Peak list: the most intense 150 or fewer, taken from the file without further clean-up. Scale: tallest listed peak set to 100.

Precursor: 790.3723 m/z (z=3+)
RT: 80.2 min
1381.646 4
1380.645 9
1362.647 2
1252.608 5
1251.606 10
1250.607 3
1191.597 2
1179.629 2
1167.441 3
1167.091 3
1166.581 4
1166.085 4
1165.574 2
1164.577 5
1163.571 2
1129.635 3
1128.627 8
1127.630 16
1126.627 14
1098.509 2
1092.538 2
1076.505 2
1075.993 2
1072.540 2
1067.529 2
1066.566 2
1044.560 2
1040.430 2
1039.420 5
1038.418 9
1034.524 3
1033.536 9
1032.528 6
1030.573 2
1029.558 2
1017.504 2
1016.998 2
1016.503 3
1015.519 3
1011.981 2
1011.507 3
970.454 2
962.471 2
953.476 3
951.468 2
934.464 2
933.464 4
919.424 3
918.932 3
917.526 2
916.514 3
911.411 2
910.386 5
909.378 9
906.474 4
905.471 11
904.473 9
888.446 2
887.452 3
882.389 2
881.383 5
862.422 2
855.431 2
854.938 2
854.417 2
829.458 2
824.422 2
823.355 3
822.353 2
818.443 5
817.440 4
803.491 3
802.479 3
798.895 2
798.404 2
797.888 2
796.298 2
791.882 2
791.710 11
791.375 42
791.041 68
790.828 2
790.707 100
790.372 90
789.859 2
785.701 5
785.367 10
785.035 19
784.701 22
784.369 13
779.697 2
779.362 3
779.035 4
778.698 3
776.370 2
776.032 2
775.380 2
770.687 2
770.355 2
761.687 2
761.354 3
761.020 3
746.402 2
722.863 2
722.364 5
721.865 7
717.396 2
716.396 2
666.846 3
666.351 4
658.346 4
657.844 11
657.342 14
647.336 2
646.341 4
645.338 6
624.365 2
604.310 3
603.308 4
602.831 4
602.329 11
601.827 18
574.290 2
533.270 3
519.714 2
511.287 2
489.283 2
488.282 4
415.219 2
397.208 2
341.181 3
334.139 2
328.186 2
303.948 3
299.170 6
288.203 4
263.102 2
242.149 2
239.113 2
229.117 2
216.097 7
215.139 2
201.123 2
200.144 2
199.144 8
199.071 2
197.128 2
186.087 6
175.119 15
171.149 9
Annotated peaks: 175.119 [y1] | 186.087 [b2] | 299.170 [b3] | 533.270 [y4] | 601.827 [y10²⁺] | 602.329 [y10²⁺ isotope] | 602.831 [y10²⁺ 2nd isotope] | 657.342 [y11-H2O²⁺] | 657.844 [y11-H2O²⁺ isotope] | 658.346 [y11-H2O²⁺ 2nd isotope] | 666.351 [y11²⁺] | 721.865 [y12-H2O²⁺] | 722.364 [y12-H2O²⁺ isotope] | 722.863 [y12-H2O²⁺ 2nd isotope] | 775.380 [y6] | 784.369 [parent-H2O³⁺] | 784.701 [parent-NH3³⁺] | 785.035 [parent-NH3³⁺ isotope] | 785.367 [parent-NH3³⁺ 2nd isotope] | 785.701 [parent-NH3³⁺ 3rd isotope] | 790.372 [parent³⁺] | 790.707 [parent³⁺ isotope] | 791.041 [parent³⁺ 2nd isotope] | 791.375 [parent³⁺ 3rd isotope] | 796.298 [b7] | 854.417 [b15²⁺] | 862.422 [y7] | 881.383 [a8] | 882.389 [a8 isotope] | 909.378 [b8] | 910.386 [b8 isotope] | 918.932 [b16²⁺] | 933.464 [y8] | 934.464 [y8 isotope] | 970.454 [y16²⁺] | 1038.418 [b9] | 1039.420 [b9 isotope] | 1040.430 [b9 2nd isotope] | 1072.540 [y9-NH3] | 1092.538 [y18²⁺]
Top candidate: ANLMQAEIEELRASLEQTER and a calcium ion in place of two protons (+37.947 Da), position not fixed by the fragments
Certainty: fairly confident, 90%
Source protein: Myosin-4 (Myh4, Q5SX39) | Protein positions: 1682-1701 | Species: Mus musculus | Precursor neutral mass: 2368.095 Da

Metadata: Species of origin: Mus musculus. Protease for the digest: trypsin. Instrument = Q Exactive HF; fragmentation = HCD.